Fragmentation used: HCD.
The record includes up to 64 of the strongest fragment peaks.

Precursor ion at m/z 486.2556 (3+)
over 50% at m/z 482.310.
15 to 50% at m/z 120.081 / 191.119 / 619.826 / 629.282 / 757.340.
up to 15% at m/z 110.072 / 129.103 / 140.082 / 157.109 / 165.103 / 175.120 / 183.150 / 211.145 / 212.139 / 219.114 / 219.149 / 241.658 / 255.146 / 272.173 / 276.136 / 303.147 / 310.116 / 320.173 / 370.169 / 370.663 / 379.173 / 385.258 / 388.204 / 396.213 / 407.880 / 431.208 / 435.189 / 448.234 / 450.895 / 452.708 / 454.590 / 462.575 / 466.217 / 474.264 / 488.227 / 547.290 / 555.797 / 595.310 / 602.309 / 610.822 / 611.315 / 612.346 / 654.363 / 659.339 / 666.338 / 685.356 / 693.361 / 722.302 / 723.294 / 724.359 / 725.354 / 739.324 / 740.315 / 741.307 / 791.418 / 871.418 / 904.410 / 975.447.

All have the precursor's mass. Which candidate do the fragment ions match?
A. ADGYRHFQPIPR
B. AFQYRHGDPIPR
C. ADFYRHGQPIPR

Candidate B.

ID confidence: 0.99
Assignments:
y4 482.310
imm F 120.081
a2 191.119
y10²⁺ 619.826
y2 272.173
y2-NH3 255.146
y9²⁺ 555.797
b8²⁺ 488.227
y1 175.120
y10-NH3²⁺ 611.315
b2 219.114
imm H 110.072
y11³⁺ 462.575
y11²⁺ 693.361
y4²⁺ 241.658
internal-PI-CO 183.150
y7 791.418
internal-FQ 276.136
internal-RHGD 466.217
b5 666.338
y6 654.363
y10-H2O²⁺ 610.822
y8²⁺ 474.264
internal-QYR 448.234
b8 975.447
internal-HGD 310.116
y3 385.258
internal-PI 211.145
internal-YR 320.173
y1-H2O 157.109
y7²⁺ 396.213